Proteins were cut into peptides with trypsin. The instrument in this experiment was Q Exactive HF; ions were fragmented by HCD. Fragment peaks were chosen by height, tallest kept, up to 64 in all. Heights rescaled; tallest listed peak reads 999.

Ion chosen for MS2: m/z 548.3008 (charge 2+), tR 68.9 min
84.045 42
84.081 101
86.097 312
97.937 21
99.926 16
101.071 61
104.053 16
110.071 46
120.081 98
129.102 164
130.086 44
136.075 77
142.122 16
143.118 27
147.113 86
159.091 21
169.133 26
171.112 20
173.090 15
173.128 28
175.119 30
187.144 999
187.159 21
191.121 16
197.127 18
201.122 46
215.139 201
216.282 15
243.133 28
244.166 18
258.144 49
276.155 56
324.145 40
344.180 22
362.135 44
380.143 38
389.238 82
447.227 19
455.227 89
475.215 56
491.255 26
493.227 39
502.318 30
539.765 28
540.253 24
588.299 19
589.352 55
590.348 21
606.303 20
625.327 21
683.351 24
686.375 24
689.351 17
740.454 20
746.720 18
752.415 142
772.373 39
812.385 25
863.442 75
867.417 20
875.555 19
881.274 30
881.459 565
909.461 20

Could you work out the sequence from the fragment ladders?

Precursor m/z = 548.3008, charge = 2+, neutral mass = 1094.587 Da.

y ladder as read from the C-terminus, with water plus a proton (19.018) as the base:
y1 147.113: +128.095 = K
y2 276.155: +129.042 = E
y3 389.238: +113.083 = L/I
y4 502.318: +113.080 = L/I
y5 589.352: +87.034 = S
y6 752.415: +163.063 = Y
y7 881.459: +129.044 = E
Spacing between the final y ion and MH+: 214.14 = tentatively L/I + T, order unknown

The b series is read from the N-terminus and starts from a proton (1.007):
b2 215.139: +214.132 = tentatively L/I + T, order unknown
b3 344.180: +129.041 = E

That gives (214.132 Da)EYSLLEK; these steps do not settle the rest. L is written for L/I.

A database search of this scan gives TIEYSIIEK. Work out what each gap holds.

214.132: TI, 214.132 by calculation
Its calculated mass is 1094.586 Da, and the precursor gives 1094.587.

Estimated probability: 99%
Marked peaks:
y1: 147.113
y2: 276.155
y3: 389.238
y4: 502.318
y5: 589.352
y6: 752.415
y7: 881.459
b2: 215.139
b3: 344.180
y1-H2O: 129.102
y1-NH3: 130.086
y2-H2O: 258.144
y7-H2O: 863.442
b2-H2O: 197.127
b6-H2O: 689.351
a2: 187.144
internal SI-CO: 173.128
internal SI: 201.122
internal IE: 243.133
internal EYS-H2O: 362.135
internal EYS: 380.143
internal IEYS: 493.227
immonium E-H2O: 84.045
immonium K-NH3: 84.081
immonium L/I: 86.097
immonium Y: 136.075